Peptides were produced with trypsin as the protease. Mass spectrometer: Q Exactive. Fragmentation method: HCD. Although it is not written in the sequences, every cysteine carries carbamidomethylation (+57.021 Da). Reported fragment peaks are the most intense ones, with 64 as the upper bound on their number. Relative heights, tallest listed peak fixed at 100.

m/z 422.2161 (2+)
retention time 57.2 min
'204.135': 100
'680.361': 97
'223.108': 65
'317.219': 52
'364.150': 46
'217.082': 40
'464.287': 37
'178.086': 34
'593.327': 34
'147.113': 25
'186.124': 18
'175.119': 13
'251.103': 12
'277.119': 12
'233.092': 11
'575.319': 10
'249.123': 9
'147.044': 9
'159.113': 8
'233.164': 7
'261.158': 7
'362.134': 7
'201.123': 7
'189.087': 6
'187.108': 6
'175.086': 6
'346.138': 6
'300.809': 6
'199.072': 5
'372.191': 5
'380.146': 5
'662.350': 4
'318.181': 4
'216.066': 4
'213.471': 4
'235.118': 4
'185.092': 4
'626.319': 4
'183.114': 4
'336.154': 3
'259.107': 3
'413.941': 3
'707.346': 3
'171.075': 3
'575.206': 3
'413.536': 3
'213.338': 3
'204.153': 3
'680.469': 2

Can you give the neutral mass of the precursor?
Neutral mass = 2 × (m/z − 1.00728) = 842.418 Da.

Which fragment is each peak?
{"147.113": "y1 +K", "204.135": "y2 +G", "317.219": "y3 +L", "464.287": "y4 +F", "593.327": "y5 +E", "680.361": "y6 +S", "251.103": "b2 +YS", "380.146": "b3 +E", "186.124": "y2-H2O", "187.108": "y2-NH3", "575.319": "y5-H2O", "662.350": "y6-H2O", "233.092": "b2-H2O", "362.134": "b3-H2O", "223.108": "a2", "189.087": "SE-CO internal", "199.072": "SE-H2O internal", "217.082": "SE internal", "233.164": "FL-CO internal", "249.123": "EF-CO internal", "259.107": "EF-H2O internal", "261.158": "FL internal", "277.119": "EF internal", "318.181": "FLG internal", "346.138": "SEF-H2O internal", "364.150": "SEF internal"}

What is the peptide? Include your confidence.
1) YSEFLGK [0.99]